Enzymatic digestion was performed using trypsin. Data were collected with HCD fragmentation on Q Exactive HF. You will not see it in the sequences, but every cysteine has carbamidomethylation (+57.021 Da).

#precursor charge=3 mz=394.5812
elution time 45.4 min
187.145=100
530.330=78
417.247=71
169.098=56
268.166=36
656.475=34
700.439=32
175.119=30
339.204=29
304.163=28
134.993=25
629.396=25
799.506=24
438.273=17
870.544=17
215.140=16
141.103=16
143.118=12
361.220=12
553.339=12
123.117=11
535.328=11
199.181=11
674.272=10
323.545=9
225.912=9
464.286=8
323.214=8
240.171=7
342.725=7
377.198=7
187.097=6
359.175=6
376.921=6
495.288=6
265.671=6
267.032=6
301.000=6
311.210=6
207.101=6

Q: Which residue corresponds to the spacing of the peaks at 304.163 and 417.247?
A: The gap equals 113.084 and corresponds to leucine or isoleucine (L/I), which has a residue mass of 113.084.

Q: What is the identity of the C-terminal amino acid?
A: Arginine (R)

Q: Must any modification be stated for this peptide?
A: No.

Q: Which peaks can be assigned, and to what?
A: {"y1": 175.12, "y2": 304.16, "y3": 417.25, "y4": 530.33, "y4(2+)": 265.67, "y5": 629.40, "y6": 700.44, "y7": 799.51, "y8": 870.54, "b2": 215.14, "b6": 553.34, "b5-18": 464.29, "b6-18": 535.33, "a2": 187.15, "internal PA-28": 141.10, "internal PA": 169.10, "internal PAV": 268.17, "internal PAVA": 339.20, "internal PAVAV": 438.27}

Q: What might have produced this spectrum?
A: TLPAVAVLLER (confidence 99%)

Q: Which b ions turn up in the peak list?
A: b2 and b6.

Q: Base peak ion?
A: The peak at m/z 187.145 is the ion a2, which here means the first 2 residues (TL), charge 1+, minus CO.